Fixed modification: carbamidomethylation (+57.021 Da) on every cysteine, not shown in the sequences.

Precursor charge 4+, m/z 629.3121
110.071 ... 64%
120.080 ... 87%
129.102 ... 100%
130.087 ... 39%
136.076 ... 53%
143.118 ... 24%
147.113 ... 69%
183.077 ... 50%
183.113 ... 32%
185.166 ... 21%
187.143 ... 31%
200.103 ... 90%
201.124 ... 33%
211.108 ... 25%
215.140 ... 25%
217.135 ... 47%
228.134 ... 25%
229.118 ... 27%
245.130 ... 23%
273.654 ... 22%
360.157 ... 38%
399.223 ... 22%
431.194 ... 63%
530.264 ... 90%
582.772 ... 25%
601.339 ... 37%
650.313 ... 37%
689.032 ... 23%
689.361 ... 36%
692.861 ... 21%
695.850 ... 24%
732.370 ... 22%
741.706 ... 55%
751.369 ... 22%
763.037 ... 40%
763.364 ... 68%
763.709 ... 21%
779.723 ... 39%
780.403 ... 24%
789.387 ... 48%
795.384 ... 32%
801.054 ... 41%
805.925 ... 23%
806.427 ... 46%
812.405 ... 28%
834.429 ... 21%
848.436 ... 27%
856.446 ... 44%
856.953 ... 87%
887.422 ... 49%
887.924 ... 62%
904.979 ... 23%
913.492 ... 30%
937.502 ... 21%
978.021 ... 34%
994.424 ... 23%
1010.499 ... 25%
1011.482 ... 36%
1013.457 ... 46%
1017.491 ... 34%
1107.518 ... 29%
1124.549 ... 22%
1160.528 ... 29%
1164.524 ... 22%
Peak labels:
  147.113 y(1)+ +K
  273.654 y(4)++ +RNE
  789.387 y(6)+ +QD
  1017.491 y(8)+ +DL
  1164.524 y(9)+ +M[Oxidation]
  582.772 y(9)++
  695.850 y(11)++ +LL
  763.037 y(18)+++
  801.054 y(19)+++ +N
  228.134 b(2)+ +LN
  1124.549 b(9)+
  129.102 y(1)-H2O+
  130.087 y(1)-NH3+
  211.108 b(2)-NH3+
  994.424 b(8)-NH3+
  1107.518 b(9)-NH3+
  120.080 Imm-F
  136.076 Imm-Y
Top candidate: LNSDFDRYLLLM[Oxidation]DLQDRNEK
Confidence in the match: 90%
Theoretical neutral mass: 2513.2220 Da | Share of listed intensity explained: 29% | Backbone bonds with an ion: 8 of 19 | Observed mass: 2513.219 Da

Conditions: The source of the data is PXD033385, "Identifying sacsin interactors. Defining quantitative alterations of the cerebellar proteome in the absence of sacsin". Organisms in this study: Homo sapiens and Mus musculus. Conditions of this sample: strain: C57BL/6; material: cerebellum; genotype: wild type; extract: whole tissue lysate (8 M urea); method: Orbitrap Exploris 480. Digested with trypsin. The data were collected using HCD fragmentation.